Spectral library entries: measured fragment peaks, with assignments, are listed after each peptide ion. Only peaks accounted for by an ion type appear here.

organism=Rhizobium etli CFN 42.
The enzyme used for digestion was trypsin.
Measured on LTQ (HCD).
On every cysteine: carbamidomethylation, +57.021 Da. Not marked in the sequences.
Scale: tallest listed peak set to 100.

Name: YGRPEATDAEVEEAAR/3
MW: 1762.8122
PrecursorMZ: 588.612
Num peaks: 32
136.0762 12 immonium Y
175.1195 18 y1+
201.0877 11 EA internal
201.1239 40 EV-CO internal
229.1190 20 EV internal
246.1569 10 y2+
316.1145 4 DAE internal
317.1940 20 y3+
377.1944 6 b3+
388.1912 6 b7++
436.6993 8 b8-H2O++
445.7040 17 b8++
446.2366 46 y4+
472.2182 5 b9-H2O++
481.2234 17 b9++
545.7452 13 b10++
557.2678 10 y5-H2O+
575.2798 100 y5+
603.2897 9 b5+
674.3483 70 y6+
757.3644 4 b7-H2O+
775.3758 15 b7+
785.3798 9 y7-H2O+
803.3911 28 y7+
874.4297 10 y8+
890.3982 53 b8+
961.4395 35 b9+
989.4554 8 y9+
1062.4871 10 a10+
1072.4806 7 b10-H2O+
1090.4829 71 b10+
1189.5502 5 b11+
Probability: 0.98

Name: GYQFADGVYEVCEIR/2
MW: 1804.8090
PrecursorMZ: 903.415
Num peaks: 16
136.0762 29 immonium Y
175.1194 43 y1+
193.0976 38 a2+
221.0928 17 b2+
288.2037 14 y2+
349.1515 39 b3+
417.2473 11 y3+
577.2772 22 y4+
676.3466 19 y5+
805.3890 28 y6+
968.4525 100 y7+
1067.5210 20 y8+
1124.5430 90 y9+
1239.5707 90 y10+
1310.6078 83 y11+
1457.6753 52 y12+
Probability: 0.99

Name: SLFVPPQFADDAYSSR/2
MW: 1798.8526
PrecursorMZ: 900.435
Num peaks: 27
120.0812 18 immonium F
136.0762 2 immonium Y
173.1289 9 a2+
175.1195 7 y1+
197.1290 2 VP internal
201.1239 21 b2+
226.1194 3 PQ internal
323.1715 2 PPQ internal
348.1926 42 b3+
419.2659 3 a4+
447.2615 2 b4+
571.2498 2 y10-H2O++
583.2846 11 y5+
628.7823 14 y11++
656.3041 2 PPQFAD internal
677.3086 87 y12++
698.3123 8 y6+
813.3398 3 y7+
884.3749 5 y8+
1031.4448 10 y9+
1142.4735 2 y10-NH3+
1159.5026 5 y10+
1256.5579 18 y11+
1335.5994 5 y12-H2O+
1336.5956 5 y12-NH3+
1353.6105 100 y12+
1452.6735 2 y13+
Probability: 0.99

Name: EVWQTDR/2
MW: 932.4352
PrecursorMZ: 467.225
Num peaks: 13
158.0929 9 y1-NH3+
159.0921 62 immonium W
175.1194 72 y1+
201.1238 59 a2+
229.1190 8 b2+
290.1464 9 y2+
344.6566 14 y5-NH3++
391.1944 46 y3+
397.1877 9 b3-H2O+
501.2428 8 y4-H2O+
502.2265 33 y4-NH3+
519.2532 66 y4+
705.3328 100 y5+
Probability: 0.99

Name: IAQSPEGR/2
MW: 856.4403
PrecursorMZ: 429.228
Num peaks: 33
157.1340 44 a2+
158.0932 2 y1-NH3+
175.1195 10 y1+
185.1289 30 b2+
188.1033 4 QS-CO internal
198.0879 6 QS-H2O internal
200.1035 11 AQ internal
216.0984 6 QS internal
220.6169 2 y4-H2O++
227.1028 4 PE internal
229.6220 27 y4++
232.1409 28 y2+
264.1325 2 y5-H2O++
269.1249 2 AQS-H2O internal
287.1355 4 AQS internal
313.1877 8 b3+
328.1622 38 y6-H2O++
337.1685 2 y6++
361.1830 6 y3+
363.6820 2 y7-H2O++
400.2204 2 b4+
440.2269 3 y4-H2O+
441.2097 6 y4-NH3+
458.2367 68 y4+
527.2584 5 y5-H2O+
528.2409 3 y5-NH3+
545.2690 100 y5+
655.3170 17 y6-H2O+
656.3009 28 y6-NH3+
673.3277 80 y6+
726.3566 4 y7-H2O+
727.3400 4 y7-NH3+
744.3647 85 y7+
Probability: 0.99

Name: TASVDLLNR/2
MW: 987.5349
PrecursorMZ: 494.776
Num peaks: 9
145.0975 100 a2+
173.0925 57 b2+
175.1194 97 y1+
242.1135 16 b3-H2O+
289.1615 24 y2+
402.2453 20 y3+
515.3310 16 y4+
630.3568 32 y5+
816.4586 18 y7+
Probability: 0.99